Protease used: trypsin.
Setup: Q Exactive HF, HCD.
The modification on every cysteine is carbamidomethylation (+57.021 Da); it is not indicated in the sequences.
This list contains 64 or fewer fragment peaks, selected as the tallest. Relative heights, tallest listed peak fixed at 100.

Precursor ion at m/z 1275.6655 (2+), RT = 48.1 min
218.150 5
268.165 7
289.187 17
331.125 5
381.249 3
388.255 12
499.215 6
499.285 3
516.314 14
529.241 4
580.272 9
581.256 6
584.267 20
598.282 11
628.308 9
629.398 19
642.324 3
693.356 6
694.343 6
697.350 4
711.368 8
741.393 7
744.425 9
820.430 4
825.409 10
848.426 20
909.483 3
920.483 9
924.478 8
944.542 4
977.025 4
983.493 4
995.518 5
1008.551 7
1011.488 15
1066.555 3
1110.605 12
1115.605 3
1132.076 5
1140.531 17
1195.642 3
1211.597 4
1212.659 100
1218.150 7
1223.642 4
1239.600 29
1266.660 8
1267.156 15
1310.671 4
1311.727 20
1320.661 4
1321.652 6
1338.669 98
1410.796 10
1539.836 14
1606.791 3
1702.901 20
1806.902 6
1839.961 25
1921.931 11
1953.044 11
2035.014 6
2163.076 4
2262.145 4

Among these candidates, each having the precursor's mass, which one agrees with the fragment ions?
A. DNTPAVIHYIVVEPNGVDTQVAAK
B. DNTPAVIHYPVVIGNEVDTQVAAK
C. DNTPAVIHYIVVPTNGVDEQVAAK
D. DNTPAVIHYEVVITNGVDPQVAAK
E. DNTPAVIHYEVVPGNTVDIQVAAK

DNTPAVIHYEVVPGNTVDIQVAAK, option E. Matching b and y ions: 22 for A, 21 for B, 22 for C, 27 for D and 34 for E.

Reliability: 99%
Fragment assignments: 218.150 = y2 | 289.187 = y3 | 388.255 = y4 | 516.314 = y5 | 629.398 = y6 | 744.425 = y7 | 944.542 = y9 | 1115.605 = y11 | 1212.659 = y12 | 1311.727 = y13 | 1410.796 = y14 | 1539.836 = y15 | 1702.901 = y16 | 1839.961 = y17 | 920.483 = y17 2+ | 1953.044 = y18 | 977.025 = y18 2+ | 1110.605 = y21 2+ | 1218.150 = y23 2+ | 331.125 = b3 | 499.215 = b5 | 598.282 = b6 | 711.368 = b7 | 848.426 = b8 | 1011.488 = b9 | 1140.531 = b10 | 1239.600 = b11 | 1338.669 = b12 | 1606.791 = b15 | 1806.902 = b17 | 1921.931 = b18 | 2035.014 = b19 | 2163.076 = b20 | 2262.145 = b21 | 499.285 = y5-NH3 | 1195.642 = y12-NH3 | 580.272 = b6-H2O | 581.256 = b6-NH3 | 693.356 = b7-H2O | 694.343 = b7-NH3 | 1320.661 = b12-H2O | 1321.652 = b12-NH3 | 820.430 = a8 | 983.493 = a9 | 1211.597 = a11 | 1310.671 = a12 | 1266.660 = precursor-H2O 2+ | 1267.156 = precursor-NH3 2+ | 268.165 = PAV internal | 381.249 = PAVI internal | 529.241 = HYEV internal | 584.267 = PGNTVD internal